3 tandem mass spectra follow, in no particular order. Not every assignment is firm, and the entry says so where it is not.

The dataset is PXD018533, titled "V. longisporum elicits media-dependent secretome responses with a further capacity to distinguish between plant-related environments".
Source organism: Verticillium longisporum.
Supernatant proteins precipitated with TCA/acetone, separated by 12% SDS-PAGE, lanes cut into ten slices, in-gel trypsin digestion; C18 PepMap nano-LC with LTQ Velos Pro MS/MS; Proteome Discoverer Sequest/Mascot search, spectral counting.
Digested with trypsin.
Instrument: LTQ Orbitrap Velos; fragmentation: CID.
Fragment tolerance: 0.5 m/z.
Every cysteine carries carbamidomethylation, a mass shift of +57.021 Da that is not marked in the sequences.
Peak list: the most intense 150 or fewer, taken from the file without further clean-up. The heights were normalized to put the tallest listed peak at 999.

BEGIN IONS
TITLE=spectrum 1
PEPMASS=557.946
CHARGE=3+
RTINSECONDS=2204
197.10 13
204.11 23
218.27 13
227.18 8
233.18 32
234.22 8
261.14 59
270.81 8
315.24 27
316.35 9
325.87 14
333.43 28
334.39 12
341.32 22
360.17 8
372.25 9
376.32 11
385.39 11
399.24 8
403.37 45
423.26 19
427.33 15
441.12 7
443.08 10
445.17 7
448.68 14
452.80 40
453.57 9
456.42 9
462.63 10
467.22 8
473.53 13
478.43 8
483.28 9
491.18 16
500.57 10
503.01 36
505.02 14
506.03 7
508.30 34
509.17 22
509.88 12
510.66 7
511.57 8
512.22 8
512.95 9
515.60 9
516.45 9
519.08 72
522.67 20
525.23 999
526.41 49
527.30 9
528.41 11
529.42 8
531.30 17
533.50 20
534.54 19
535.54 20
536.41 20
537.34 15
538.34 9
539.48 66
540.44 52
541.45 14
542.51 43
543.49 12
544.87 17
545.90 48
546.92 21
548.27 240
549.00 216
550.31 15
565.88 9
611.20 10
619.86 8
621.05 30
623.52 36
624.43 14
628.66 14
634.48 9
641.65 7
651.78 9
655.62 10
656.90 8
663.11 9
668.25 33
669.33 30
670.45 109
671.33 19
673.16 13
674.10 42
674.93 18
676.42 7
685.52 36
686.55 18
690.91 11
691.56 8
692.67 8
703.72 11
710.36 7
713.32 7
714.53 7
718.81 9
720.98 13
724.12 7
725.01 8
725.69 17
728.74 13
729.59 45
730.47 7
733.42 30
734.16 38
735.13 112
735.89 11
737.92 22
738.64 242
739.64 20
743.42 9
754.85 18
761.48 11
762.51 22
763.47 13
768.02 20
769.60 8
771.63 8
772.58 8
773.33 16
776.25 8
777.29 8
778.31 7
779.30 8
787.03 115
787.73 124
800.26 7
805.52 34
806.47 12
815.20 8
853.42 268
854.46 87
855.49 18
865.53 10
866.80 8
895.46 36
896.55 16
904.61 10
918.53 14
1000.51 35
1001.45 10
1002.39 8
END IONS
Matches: {"VPETN[+0.9840]LLVHGYDEGK": "95%"}
Bond coverage: 9 of 14
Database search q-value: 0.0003
Peak annotations:
- 204.11: y2
- 315.24: y3-H2O
- 403.37: y7^2
- 452.80: y8^2
- 503.01: b9^2
- 525.23: y14^3 or b5-NH3
- 623.52: y11^2
- 668.25: y6
- 670.45: b12^2
- 674.10: y12^2
- 735.13: b13^2
- 738.64: y13^2
- 787.03: y14^2
- 805.52: y7
- 806.47: y7 iso1

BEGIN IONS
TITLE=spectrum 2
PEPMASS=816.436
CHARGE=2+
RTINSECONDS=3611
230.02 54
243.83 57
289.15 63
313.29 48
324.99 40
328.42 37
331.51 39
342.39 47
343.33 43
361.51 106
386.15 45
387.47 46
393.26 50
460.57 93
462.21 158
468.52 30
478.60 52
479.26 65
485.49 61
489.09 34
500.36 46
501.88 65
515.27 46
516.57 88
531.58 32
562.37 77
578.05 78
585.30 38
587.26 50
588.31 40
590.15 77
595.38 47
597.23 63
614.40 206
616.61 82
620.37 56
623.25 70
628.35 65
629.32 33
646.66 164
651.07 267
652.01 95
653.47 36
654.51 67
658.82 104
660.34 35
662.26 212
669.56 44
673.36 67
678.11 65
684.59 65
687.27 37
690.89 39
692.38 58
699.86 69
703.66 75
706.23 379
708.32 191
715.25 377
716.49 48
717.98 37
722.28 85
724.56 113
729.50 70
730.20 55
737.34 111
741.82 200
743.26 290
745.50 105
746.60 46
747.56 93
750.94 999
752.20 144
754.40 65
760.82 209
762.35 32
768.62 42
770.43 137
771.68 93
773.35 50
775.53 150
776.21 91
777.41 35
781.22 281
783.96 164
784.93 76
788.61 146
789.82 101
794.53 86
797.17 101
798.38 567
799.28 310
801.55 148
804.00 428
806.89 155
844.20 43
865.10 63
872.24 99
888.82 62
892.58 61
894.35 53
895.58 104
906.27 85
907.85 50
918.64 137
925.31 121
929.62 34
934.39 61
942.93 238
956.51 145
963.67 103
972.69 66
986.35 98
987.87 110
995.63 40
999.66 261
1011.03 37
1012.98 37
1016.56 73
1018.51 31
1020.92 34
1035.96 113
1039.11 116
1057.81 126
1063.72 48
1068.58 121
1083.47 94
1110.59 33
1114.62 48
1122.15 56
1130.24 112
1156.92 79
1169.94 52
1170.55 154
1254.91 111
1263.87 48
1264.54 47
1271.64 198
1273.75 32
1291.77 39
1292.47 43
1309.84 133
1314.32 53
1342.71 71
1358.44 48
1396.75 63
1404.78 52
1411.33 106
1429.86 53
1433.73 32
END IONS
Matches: {"ALPSVEQFNALTSAAL": "80%", "something else": "20%"}
Peak annotations:
- 462.21: y5
- 597.23: b6
- 628.35: y7-H2O
- 708.32: b7-NH3
- 986.35: b9
- 1018.51: y10-NH3
- 1170.55: b11
- 1271.64: b12

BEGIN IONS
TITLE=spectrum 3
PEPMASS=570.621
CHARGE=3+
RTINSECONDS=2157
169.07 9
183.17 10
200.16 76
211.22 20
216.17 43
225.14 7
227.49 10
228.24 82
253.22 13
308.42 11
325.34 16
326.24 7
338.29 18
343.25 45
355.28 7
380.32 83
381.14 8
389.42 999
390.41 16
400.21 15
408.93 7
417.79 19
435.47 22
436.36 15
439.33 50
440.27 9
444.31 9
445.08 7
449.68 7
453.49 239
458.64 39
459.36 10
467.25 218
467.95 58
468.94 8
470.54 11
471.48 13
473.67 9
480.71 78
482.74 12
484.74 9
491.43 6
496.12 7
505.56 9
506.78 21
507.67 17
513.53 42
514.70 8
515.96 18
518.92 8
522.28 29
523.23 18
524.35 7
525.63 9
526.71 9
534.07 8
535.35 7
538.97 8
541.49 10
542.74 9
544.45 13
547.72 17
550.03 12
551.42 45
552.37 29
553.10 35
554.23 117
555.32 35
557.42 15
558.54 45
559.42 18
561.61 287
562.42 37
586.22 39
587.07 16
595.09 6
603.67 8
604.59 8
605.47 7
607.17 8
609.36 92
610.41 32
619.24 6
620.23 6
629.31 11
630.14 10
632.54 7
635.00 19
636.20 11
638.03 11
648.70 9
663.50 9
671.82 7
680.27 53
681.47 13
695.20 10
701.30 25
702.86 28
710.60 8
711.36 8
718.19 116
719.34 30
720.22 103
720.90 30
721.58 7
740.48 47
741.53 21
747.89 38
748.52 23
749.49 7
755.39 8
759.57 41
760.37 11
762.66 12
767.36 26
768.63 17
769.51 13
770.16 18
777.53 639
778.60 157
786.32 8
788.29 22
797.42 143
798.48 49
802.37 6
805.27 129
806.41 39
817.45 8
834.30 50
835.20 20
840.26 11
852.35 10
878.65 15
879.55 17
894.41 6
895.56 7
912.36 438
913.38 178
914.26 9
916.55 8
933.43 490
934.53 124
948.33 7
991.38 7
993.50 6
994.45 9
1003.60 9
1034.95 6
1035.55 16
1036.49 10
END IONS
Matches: {"SKPQYDN[+0.9840]VPASSFLR": "65%", "SKPQ[+0.9840]YDNVPASSFLR": "30%"}
Peak annotations for the first candidate:
- 216.17: b2
- 380.32: y7-H2O^2
- 389.42: y7^2
- 467.25: b8^2
- 522.28: y4
- 551.42: b10^2
- 554.23: y10^2
- 609.36: y5
- 610.41: y5 iso1
- 680.27: y6
- 701.30: b6-H2O
- 747.89: y13^2
- 777.53: y7
- 778.60: y7 iso1
- 834.30: b7
- 835.20: b7 iso1
- 933.43: b8
- 934.53: b8 iso1